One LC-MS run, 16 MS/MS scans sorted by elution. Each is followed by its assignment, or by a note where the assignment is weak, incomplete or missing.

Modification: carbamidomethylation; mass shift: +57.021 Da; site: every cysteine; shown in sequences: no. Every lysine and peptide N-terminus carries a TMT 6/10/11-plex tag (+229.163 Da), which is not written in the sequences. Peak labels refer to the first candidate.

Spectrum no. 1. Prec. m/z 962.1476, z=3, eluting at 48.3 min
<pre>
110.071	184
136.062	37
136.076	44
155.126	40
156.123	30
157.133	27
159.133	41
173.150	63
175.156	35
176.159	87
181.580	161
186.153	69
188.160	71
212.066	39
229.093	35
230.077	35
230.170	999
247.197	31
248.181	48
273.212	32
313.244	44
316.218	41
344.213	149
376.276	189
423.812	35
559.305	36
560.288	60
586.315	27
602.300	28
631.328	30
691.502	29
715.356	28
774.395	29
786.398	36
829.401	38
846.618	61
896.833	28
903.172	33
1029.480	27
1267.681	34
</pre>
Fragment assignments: 230.170 intact tag, 316.218 a1, 344.213 b1, 376.276 y1, 423.812 y3 2+, 586.315 b3, 715.356 b4, 829.401 b5, 846.618 y3, 1029.480 b7
Sequence: NQNENAEKS(ph)DS(ph)SDLKK with an M+1 precursor
Chance of being right: 35%
Could also be: NQNENAEKSDS(ph)S(ph)DLKK with an M+1 precursor, 25%; NQNENAEKS(ph)DSS(ph)DLKK with an M+1 precursor, 20%; none of these, 20%
Positional isomers that this scan does not fully resolve.

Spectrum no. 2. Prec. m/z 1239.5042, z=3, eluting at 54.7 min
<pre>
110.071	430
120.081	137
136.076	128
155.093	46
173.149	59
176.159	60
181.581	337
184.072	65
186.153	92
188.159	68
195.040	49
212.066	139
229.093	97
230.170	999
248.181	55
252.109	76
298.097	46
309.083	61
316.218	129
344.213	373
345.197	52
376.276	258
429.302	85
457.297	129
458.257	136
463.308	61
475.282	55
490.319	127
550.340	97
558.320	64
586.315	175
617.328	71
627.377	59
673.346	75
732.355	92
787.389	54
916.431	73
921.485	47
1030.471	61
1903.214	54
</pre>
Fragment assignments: 110.071 imm. H, 136.076 imm. Y, 230.170 intact tag, 316.218 a1, 344.213 b1, 376.276 y1, 429.302 a2, 457.297 b2, 463.308 y2, 550.340 y3, 617.328 b3, 732.355 b4, 921.485 y6
Sequence: NLCDS(ph)NNEGNYHCDQECNPYNEQSSK with an M+2 precursor
Chance of being right: 70%
Could also be: NLCDSNNEGNYHCDQECNPY(ph)NEQSSK with an M+2 precursor, 10%; NLCDSNNEGNY(ph)HCDQECNPYNEQSSK with an M+2 precursor, 5%; none of these, 15%
Positional isomers that this scan does not fully resolve.

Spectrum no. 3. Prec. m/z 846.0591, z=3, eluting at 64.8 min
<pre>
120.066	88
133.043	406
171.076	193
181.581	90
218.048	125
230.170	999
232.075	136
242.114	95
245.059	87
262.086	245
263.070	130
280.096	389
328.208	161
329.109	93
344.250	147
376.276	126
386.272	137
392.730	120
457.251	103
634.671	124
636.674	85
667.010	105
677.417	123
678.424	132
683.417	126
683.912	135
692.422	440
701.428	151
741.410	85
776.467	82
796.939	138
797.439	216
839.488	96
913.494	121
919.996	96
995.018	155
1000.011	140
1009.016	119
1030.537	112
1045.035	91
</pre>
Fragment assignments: 120.066 y1, 133.043 imm. C(cam), 230.170 intact tag, 262.086 y2-H2O, 280.096 y2, 328.208 b4-H3PO4 2+, 386.272 b1, 392.730 b5-H3PO4 2+, 457.251 b6-H3PO4 2+, 692.422 b8-H3PO4 2+, 741.410 b8 2+, 776.467 b10-H3PO4 2+, 913.494 b6-H3PO4
Sequence: RLSS(ph)EEIKPAGCCSAACT with an M+1 precursor
Chance of being right: 40%
Could also be: RLS(ph)SEEIKPAGCCSAACT with an M+1 precursor, 15%; none of these, 45%
Positional isomers that this scan does not fully resolve.

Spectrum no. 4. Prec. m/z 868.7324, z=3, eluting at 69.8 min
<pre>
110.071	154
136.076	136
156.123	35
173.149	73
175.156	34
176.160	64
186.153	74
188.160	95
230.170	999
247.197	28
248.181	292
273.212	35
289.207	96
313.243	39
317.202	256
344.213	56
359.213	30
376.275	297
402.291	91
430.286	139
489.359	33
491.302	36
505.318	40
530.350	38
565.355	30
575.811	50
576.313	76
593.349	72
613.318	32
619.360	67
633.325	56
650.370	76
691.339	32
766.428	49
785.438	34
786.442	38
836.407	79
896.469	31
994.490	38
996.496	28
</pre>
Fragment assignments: 136.076 imm. Y, 230.170 intact tag, 289.207 a1, 317.202 b1, 376.275 y1, 402.291 a2, 430.286 b2, 505.318 y2, 565.355 a3, 575.811 y7 2+, 576.313 y7 2+ M+1, 593.349 b3, 619.360 y3, 633.325 y8 2+, 650.370 b4, 766.428 y4, 896.469 b6-H3PO4
Sequence: SIYGYT(ph)NDDDNNRFNEK with an M+1 precursor
Chance of being right: 90%
Could also be: SIYGY(ph)TNDDDNNRFNEK with an M+1 precursor, 10%
Positional isomers that this scan does not fully resolve.
Explained intensity: 65%
Stretches of unproven order: Y5-D9, N11-R13

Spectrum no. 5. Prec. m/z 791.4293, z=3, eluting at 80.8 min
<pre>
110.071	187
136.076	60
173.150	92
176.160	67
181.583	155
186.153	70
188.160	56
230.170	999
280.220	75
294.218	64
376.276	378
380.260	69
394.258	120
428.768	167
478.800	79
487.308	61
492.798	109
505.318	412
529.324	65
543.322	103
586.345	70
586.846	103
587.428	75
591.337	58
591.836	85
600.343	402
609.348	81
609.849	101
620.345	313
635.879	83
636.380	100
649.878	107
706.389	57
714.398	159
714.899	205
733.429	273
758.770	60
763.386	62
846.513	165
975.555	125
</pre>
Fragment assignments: 230.170 intact tag, 294.218 b1 2+, 376.276 y1, 394.258 b3 2+, 428.768 b4-H3PO4 2+, 487.308 y2-H2O, 492.798 b5-H3PO4 2+, 505.318 y2, 543.322 b6-H3PO4 2+, 587.428 b1, 600.343 b7-H3PO4 2+, 620.345 y3, 649.878 b8-H3PO4 2+, 714.398 b9-H3PO4 2+, 714.899 b9-H3PO4 2+ M+1, 733.429 y4, 763.386 b9 2+, 846.513 y5, 975.555 y6
Sequence: KAES(ph)QTNVEILDEK with an M+1 precursor
Chance of being right: 99%
Could also be: none found
Explained intensity: 71%
Stretches of unproven order: A2-E3, S4-V8

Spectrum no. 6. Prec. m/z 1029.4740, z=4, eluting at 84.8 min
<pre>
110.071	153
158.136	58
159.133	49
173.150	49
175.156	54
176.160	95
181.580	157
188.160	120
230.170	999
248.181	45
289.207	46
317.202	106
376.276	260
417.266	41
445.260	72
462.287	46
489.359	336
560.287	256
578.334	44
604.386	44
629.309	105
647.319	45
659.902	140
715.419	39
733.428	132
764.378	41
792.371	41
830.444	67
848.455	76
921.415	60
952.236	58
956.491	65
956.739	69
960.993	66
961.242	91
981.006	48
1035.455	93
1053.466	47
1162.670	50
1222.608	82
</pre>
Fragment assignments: 110.071 imm. H, 230.170 intact tag, 289.207 a1, 317.202 b1, 376.276 y1, 417.266 a2, 445.260 b2, 489.359 y2, 560.287 b3, 604.386 y3, 629.309 b4-H2O, 647.319 b4, 659.902 y7 2+, 715.419 y4-H2O, 733.428 y4, 792.371 b5-H2O, 830.444 y5-H2O, 848.455 y5, 921.415 b6-H2O, 1035.455 b7-H2O, 1053.466 b7
Sequence: SQDSYENHT(ph)YDKS(ph)NNS(ph)IDLKDEDIK
Chance of being right: 15%
Could also be: SQDSYENHT(ph)Y(ph)DKSNNS(ph)IDLKDEDIK, 10%; SQDSYENHT(ph)Y(ph)DKS(ph)NNSIDLKDEDIK, 10%; SQDSYENHTY(ph)DKS(ph)NNS(ph)IDLKDEDIK, 10%; none of these, 55%
Positional isomers that this scan does not fully resolve.

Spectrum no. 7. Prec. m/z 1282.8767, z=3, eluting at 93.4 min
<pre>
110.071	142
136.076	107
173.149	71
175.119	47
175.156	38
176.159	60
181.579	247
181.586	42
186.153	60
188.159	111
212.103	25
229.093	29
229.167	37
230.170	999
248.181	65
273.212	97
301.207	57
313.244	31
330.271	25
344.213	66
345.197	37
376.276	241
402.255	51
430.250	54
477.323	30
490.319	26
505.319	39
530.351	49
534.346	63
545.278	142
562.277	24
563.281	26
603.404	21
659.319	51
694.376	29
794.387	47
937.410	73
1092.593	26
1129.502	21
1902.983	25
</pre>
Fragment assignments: 136.076 imm. Y, 230.170 intact tag, 273.212 a1, 301.207 b1, 376.276 y1, 402.255 a2, 430.250 b2, 477.323 y2, 534.346 y3, 545.278 b3, 659.319 b4, 694.376 y4, 937.410 b6, 1092.593 y8
Sequence: AEDNYDGY(ph)NS(ph)SGSRYNNINDDGVELCGTK with an M+1 precursor
Chance of being right: 10%
Could also be: AEDNYDGY(ph)NSSGS(ph)RYNNINDDGVELCGTK with an M+1 precursor, 10%; AEDNYDGY(ph)NSS(ph)GSRYNNINDDGVELCGTK with an M+1 precursor, 10%; AEDNYDGYNS(ph)SGS(ph)RYNNINDDGVELCGTK with an M+1 precursor, 10%; none of these, 60%
Positional isomers that this scan does not fully resolve.

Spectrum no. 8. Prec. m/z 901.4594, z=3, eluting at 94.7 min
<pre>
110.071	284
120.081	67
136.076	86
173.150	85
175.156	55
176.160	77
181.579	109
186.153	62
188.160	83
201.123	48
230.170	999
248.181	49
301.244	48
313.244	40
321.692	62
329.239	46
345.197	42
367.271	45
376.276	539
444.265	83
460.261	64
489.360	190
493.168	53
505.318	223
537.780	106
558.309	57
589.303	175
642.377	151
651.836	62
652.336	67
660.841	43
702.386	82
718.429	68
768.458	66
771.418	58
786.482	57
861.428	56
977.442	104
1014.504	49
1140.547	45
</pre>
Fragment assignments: 136.076 imm. Y, 230.170 intact tag, 301.244 a1, 329.239 b1, 376.276 y1, 444.265 b2, 489.360 y2, 537.780 b7-H3PO4 2+, 558.309 b3, 651.836 b9-H3PO4 2+, 652.336 b9-H3PO4 2+ M+1, 718.429 y4
Sequence: VDNYRNT(ph)IDNINEINDIK with an M+1 precursor
Chance of being right: 90%
Could also be: none found
Explained intensity: 50%
Stretches of unproven order: Y4-I14, N15-D16

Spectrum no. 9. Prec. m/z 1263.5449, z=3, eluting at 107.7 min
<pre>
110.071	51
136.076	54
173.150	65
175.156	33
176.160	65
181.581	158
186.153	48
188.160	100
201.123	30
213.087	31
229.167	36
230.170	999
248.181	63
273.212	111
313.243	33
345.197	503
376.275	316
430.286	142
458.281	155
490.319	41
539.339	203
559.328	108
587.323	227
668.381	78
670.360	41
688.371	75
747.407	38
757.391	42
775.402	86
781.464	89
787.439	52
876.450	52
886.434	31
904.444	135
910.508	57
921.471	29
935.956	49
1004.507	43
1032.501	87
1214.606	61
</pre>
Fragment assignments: 136.076 imm. Y, 201.123 internal SL, 230.170 intact tag, 345.197 b1, 376.275 y1, 430.286 a2, 458.281 b2, 539.339 y2, 559.328 a3, 587.323 b3, 668.381 y3, 670.360 b4-H2O, 688.371 b4, 747.407 a5, 757.391 b5-H2O, 775.402 b5, 781.464 y4, 876.450 a6, 886.434 b6-H2O, 904.444 b6, 910.508 y5, 1004.507 a7, 1032.501 b7
Sequence: DIETSEQM(ox)NSLNDFSRCDS(ph)GS(ph)VELEYK with an M+1 precursor
Chance of being right: 20%
Could also be: DIETSEQM(ox)NS(ph)LNDFSRCDS(ph)GSVELEYK with an M+1 precursor, 20%; DIETSEQM(ox)NS(ph)LNDFSRCDSGS(ph)VELEYK with an M+1 precursor, 15%; DIETSEQM(ox)NSLNDFS(ph)RCDS(ph)GSVELEYK with an M+1 precursor, 10%; none of these, 35%
Positional isomers that this scan does not fully resolve.

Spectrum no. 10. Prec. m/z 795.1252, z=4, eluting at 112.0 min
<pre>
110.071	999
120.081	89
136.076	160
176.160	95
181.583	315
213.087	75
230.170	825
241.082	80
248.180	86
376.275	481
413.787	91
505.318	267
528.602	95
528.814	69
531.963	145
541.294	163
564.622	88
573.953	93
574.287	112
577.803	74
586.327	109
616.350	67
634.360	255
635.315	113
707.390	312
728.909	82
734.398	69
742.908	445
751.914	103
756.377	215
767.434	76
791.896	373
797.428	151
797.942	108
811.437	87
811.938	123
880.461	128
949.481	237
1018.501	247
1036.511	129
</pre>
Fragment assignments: 110.071 imm. H, 136.076 imm. Y, 230.170 intact tag, 376.275 y1, 413.787 b3-H3PO4 2+, 505.318 y2, 528.814 b5-H3PO4 2+, 573.953 b10 3+, 574.287 b10 3+ M+1, 577.803 b5 2+, 586.327 b6-H3PO4 2+, 616.350 y3-H2O, 634.360 y3, 635.315 b6 2+, 707.390 b8-H3PO4 2+, 742.908 b9-H3PO4 2+, 756.377 b8 2+, 791.896 b9 2+, 797.428 y4, 811.437 b10-H3PO4 2+, 811.938 b10-H3PO4 2+ M+1, 880.461 y5-H3PO4
Sequence: KRT(ph)DDDIEAHLLSS(ph)T(ph)YEEK
Chance of being right: 45%
Could also be: KRT(ph)DDDIEAHLLS(ph)ST(ph)YEEK, 35%; KRT(ph)DDDIEAHLLS(ph)S(ph)TYEEK, 15%
Positional isomers that this scan does not fully resolve.

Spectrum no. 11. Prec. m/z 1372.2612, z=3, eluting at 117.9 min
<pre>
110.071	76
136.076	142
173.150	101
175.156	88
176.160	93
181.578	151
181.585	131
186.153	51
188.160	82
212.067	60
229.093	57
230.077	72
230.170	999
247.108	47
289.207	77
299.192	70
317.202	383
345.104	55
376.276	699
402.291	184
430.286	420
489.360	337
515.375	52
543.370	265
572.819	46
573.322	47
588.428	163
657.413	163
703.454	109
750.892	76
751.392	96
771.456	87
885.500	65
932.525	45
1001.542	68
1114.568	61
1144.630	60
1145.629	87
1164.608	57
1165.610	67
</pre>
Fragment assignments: 136.076 imm. Y, 229.093 internal NN, 230.077 internal ND, 230.170 intact tag, 289.207 a1, 317.202 b1, 345.104 internal DDN, 376.276 y1, 402.291 a2, 430.286 b2, 489.360 y2, 515.375 a3, 543.370 b3, 588.428 y3, 657.413 b4, 703.454 y4, 771.456 b5, 885.500 b6, 932.525 y6, 1001.542 y7-H3PO4, 1114.568 b8, 1164.608 y8-H3PO4, 1165.610 y8-H3PO4 M+1
Sequence: SIINNNNDNNNEDDDDNDM(ox)LSVMYS(ph)NDDVIK with an M+1 precursor
Chance of being right: 90%
Could also be: none found
Explained intensity: 77%
Stretches of unproven order: N7-D8, N9-S25, N26-D27

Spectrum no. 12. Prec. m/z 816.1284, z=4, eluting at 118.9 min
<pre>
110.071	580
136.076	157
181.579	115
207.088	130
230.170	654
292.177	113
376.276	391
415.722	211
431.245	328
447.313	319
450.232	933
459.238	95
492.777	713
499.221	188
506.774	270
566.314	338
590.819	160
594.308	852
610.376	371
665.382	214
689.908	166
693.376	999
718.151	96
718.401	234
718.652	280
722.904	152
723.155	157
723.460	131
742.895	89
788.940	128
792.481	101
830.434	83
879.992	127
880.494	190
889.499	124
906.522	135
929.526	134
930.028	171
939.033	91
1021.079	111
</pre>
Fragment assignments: 110.071 imm. H, 136.076 imm. Y, 230.170 intact tag, 376.276 y1, 415.722 b5 2+, 431.245 b2, 447.313 y2, 450.232 b6-H3PO4 2+, 499.221 b6 2+, 506.774 b7-H3PO4 2+, 566.314 a3, 594.308 b3, 610.376 y3, 665.382 a4, 689.908 y8-H3PO4 2+, 693.376 b4, 723.460 y4, 792.481 y5-H3PO4, 830.434 b5, 906.522 y6-H3PO4
Sequence: SNYVHS(ph)IVS(ph)IT(ph)DKDNS(ph)IYAK
Chance of being right: 99%
Could also be: none found
Explained intensity: 69%
Stretches of unproven order: S1-N2, I7-S16

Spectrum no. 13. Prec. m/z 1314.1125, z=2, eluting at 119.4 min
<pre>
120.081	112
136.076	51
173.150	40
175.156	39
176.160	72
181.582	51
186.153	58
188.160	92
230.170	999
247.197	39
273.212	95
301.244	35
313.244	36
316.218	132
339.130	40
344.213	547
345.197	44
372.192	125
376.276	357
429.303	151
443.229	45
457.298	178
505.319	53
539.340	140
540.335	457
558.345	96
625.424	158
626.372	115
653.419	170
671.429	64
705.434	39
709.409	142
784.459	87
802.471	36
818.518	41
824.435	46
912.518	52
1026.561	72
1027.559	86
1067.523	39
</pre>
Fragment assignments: 136.076 imm. Y, 230.170 intact tag, 316.218 a1, 344.213 b1, 376.276 y1, 429.303 a2, 457.298 b2, 539.340 y2, 540.335 b3-H3PO4, 626.372 y3, 653.419 b4-H3PO4, 709.409 y4-CH4SO, 784.459 b5-H3PO4, 824.435 y5-CH4SO, 912.518 b6-H3PO4, 1026.561 b7-H3PO4, 1027.559 b7-H3PO4 M+1, 1067.523 y7-CH4SO
Sequence: NLT(ph)LMQNIEENEDM(ox)SYK with an M+1 precursor
Chance of being right: 85%
Could also be: none of these, 15%
Explained intensity: 73%
Stretches of unproven order: T3-M14

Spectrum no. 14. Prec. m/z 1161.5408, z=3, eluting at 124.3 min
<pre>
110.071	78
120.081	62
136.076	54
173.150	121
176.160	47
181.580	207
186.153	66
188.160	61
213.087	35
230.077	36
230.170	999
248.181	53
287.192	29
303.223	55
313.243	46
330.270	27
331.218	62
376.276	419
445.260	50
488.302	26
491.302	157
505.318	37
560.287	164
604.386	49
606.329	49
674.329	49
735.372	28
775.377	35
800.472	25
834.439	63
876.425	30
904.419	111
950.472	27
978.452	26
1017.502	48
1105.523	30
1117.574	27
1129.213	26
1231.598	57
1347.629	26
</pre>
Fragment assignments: 120.081 imm. F, 230.170 intact tag, 303.223 a1, 331.218 b1, 376.276 y1, 445.260 b2, 491.302 y2, 560.287 b3, 606.329 y3, 674.329 b4, 735.372 y4, 775.377 b5, 834.439 y5, 876.425 a6, 904.419 b6, 1017.502 b7, 1231.598 b9
Sequence: TNDNTEIVDDRLS(ph)FFNDNLDVEDDK with an M+1 precursor
Chance of being right: 95%
Could also be: none found
Explained intensity: 68%
Stretches of unproven order: V8-D9, D10-D20

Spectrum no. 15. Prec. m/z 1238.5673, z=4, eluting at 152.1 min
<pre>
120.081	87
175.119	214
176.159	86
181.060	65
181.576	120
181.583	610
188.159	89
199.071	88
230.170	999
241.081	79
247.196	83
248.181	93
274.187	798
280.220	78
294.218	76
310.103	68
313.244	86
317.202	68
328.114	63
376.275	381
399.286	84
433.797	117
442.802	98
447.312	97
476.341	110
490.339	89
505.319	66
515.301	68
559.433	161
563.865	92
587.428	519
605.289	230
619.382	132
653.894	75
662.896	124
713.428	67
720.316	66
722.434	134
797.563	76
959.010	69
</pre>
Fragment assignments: 120.081 imm. F, 175.119 y1, 230.170 intact tag, 274.187 y2, 294.218 b1 2+, 399.286 b3 2+, 433.797 b4-H3PO4 2+, 490.339 b5-H3PO4 2+, 559.433 a1, 587.428 b1, 605.289 y5, 619.382 b7-H3PO4 2+, 662.896 b8-H3PO4 2+, 720.316 y6, 797.563 b3, 959.010 y14 2+
Sequence: KPLS(ph)IEESFENS(ph)EESEES(ph)VADIQQLEEKVDESDVR
Chance of being right: 25%
Could also be: KPLS(ph)IEESFENSEES(ph)EES(ph)VADIQQLEEKVDESDVR, 25%; KPLS(ph)IEESFENS(ph)EES(ph)EESVADIQQLEEKVDESDVR, 25%; none of these, 25%
Positional isomers that this scan does not fully resolve.

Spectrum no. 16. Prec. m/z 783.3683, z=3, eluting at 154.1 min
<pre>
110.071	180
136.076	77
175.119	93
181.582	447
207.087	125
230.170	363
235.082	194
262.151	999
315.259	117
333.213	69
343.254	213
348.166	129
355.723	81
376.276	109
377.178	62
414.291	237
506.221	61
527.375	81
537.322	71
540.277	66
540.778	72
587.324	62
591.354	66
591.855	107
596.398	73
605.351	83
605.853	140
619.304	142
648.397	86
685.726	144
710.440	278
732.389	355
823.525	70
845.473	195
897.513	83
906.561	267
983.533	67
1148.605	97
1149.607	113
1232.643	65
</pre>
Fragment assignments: 110.071 imm. H, 175.119 y1, 230.170 intact tag, 262.151 y2, 315.259 a1, 343.254 b1, 377.178 y3, 414.291 b2, 506.221 y4, 527.375 b3, 596.398 b4-H3PO4, 619.304 y5, 710.440 b5-H3PO4, 732.389 y6, 823.525 b6-H3PO4, 845.473 y7, 1148.605 y10-H3PO4, 1149.607 y10-H3PO4 M+1
Sequence: IAIS(ph)NIT(ph)PS(ph)HILLEDSR
Chance of being right: 98%
Could also be: none found
Explained intensity: 59%
Stretches of unproven order: S4-H10

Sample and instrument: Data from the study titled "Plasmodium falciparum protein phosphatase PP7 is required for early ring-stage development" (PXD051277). This sample is of Plasmodium falciparum 3D7 origin. Sample conditions: strain: 3D7 DiCre PP7-HA:loxP; material: schizonts (saponin-lysed parasite pellet); medium: RPMI 1640 with Albumax II in human erythrocytes; extract: SMOAC phosphopeptide enrichment, basic reversed-phase fractionation; tmt channels: vehicle (DMSO) vs rapamycin-induced PP7 disruption, 5 each; fraction: fraction 4. The protease used was trypsin. The instrument was Orbitrap Eclipse, and the fragmentation method was HCD.